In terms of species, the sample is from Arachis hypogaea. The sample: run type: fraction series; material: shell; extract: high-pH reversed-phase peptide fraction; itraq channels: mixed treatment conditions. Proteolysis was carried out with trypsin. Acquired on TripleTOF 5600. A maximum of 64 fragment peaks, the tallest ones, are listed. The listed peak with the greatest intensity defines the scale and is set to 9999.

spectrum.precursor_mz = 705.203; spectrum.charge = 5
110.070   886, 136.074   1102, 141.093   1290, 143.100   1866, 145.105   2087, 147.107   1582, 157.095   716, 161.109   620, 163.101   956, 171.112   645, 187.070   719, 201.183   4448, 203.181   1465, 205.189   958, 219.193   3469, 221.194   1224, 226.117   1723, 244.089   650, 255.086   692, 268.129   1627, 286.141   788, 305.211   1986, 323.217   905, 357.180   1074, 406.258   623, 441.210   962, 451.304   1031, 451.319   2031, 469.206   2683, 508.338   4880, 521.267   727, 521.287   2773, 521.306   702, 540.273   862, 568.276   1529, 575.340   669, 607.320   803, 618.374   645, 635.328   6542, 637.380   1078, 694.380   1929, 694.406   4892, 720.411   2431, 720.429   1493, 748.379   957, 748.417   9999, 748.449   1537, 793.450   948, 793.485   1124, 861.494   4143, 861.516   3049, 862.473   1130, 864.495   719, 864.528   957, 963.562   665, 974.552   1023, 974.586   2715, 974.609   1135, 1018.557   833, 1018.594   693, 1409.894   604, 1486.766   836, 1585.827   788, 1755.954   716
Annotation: int(PST-H2O) 268.129, int(PST) 286.141, intact tag 305.211, b1+ 406.258, y1+ 451.319, int(PQGGE) 469.206, y2+ 508.338, b2+ 521.287, b4+ 635.328, y3+ 637.380, y4+ 694.406, b5+ 748.417, y5+ 793.485, b6+ 861.494, y6+ 864.495, y7+ 963.562, b7+ 974.586
Best match: [+304.2054]-TDGGILLPSTAQTK[+304.2054]PQGGEVVAVGEGK[+304.2054], probability 99%
Mods: an iTRAQ 8-plex tag on the N-terminus, an iTRAQ 8-plex tag on K14 and an iTRAQ 8-plex tag on K27
Molecular formula: C133[13C]21H261N40[15N]3O49
Share of listed intensity explained: 46%
Bond coverage: 13 of 26
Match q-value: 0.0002
Residues the ladder does not order: P8-V20